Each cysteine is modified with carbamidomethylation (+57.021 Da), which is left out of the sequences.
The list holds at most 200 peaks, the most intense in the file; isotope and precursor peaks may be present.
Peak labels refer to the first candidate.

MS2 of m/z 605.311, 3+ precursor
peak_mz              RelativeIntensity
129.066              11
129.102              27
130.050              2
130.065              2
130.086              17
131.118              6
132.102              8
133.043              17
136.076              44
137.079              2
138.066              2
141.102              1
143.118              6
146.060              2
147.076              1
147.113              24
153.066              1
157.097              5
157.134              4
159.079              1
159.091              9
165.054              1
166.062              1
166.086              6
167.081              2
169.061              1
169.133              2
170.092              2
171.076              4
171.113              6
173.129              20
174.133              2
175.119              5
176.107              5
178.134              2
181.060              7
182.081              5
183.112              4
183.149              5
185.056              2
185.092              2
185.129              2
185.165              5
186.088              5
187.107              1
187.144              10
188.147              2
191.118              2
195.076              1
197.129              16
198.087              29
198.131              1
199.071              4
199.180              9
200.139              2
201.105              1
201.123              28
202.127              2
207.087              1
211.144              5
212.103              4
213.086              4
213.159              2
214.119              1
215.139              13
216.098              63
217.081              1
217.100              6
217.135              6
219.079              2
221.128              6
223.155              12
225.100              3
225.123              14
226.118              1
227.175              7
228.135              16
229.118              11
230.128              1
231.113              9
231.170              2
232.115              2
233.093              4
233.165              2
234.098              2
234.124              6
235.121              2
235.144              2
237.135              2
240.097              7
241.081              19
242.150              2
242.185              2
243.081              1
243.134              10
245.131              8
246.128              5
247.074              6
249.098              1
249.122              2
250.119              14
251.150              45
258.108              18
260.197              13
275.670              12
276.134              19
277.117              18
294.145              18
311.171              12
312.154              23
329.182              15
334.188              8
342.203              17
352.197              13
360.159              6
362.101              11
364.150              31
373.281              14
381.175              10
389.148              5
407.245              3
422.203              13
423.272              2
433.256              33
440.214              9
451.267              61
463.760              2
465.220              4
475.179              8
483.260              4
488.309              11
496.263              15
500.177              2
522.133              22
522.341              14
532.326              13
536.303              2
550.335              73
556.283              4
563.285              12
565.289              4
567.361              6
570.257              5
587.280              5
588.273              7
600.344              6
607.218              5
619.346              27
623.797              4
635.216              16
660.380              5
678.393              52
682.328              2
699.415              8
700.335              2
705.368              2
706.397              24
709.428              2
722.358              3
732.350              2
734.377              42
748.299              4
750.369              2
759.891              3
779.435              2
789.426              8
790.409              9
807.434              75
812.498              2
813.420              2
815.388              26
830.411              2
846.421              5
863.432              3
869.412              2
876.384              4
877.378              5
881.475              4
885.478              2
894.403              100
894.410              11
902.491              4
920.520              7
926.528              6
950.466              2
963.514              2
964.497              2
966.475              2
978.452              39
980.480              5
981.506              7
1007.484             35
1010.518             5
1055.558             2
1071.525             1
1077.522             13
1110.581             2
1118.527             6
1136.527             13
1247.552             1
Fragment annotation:
ion	m/z
y(1) +K	147.113
y(2) +L	260.197
y(3) +L	373.281
y(3)++	187.144
y(4) +D	488.309
y(5) +M	619.346
y(6) +D	734.377
y(7) +C	894.403
y(8) +L	1007.484
y(9) +E	1136.527
y(11)++ +VQ	682.328
b(2) +HL	251.150
b(3) +T	352.197
b(4) +V	451.267
b(5) +V	550.335
b(5)++	275.670
b(6) +Q	678.393
b(7) +E	807.434
b(8) +L	920.520
y(1)-H2O	129.102
y(1)-NH3	130.086
y(2)-H2O	242.185
y(7)-NH3	877.378
y(9)-H2O	1118.527
y(10)-NH3	1247.552
y(10)-H2O++	623.797
y(14)-NH3++	830.411
b(3)-H2O	334.188
b(4)-H2O	433.256
b(5)-H2O	532.326
b(6)-H2O	660.380
b(7)-H2O	789.426
b(7)-NH3	790.409
a(2)	223.155
a(4)	423.272
a(5)	522.341
a(7)	779.435
int(TV-CO)	173.129
int(TV-H2O)	183.112
int(LT-H2O)	197.129
int(LL-CO)	199.180
int(VQ-CO)	200.139
int(TV)	201.123
int(LT)	215.139
int(DM-CO)	219.079
int(EL-H2O)	225.123
int(LL)	227.175
int(VQ)	228.135
int(DL)	229.118
int(QE-H2O)	240.097
int(EL)	243.134
int(DM)	247.074
int(QE)	258.108
int(DLL)	342.203
int(MDL)	360.159
int(DMD)	362.101
int(LCD)	389.148
int(CDMD)	522.133
imm C(cam)	133.043
int(TV-CO) isotope	174.133
int(LT-H2O) isotope	198.131
int(TV) isotope	202.127
Peptide: HLTVVQELCDMDLLK
Confidence in the match: 99%
Molecular formula: C78H132N20O25S2
Calculated monoisotopic mass: 1812.9114 Da
Intensity explained: 55%
Cleavages seen: 13 of 14
From protein: Vitellogenin (NEMVEDRAFT_v1g205229, A7S177)
Protein's organism: Nematostella vectensis
Stretches of unproven order: H1-L2

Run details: Taxon: Nematostella vectensis. Cleaved with trypsin. Spectra were acquired on Q Exactive. The peak lists were processed by MaxQuant, which moves fragments of known charge to their 1+ m/z.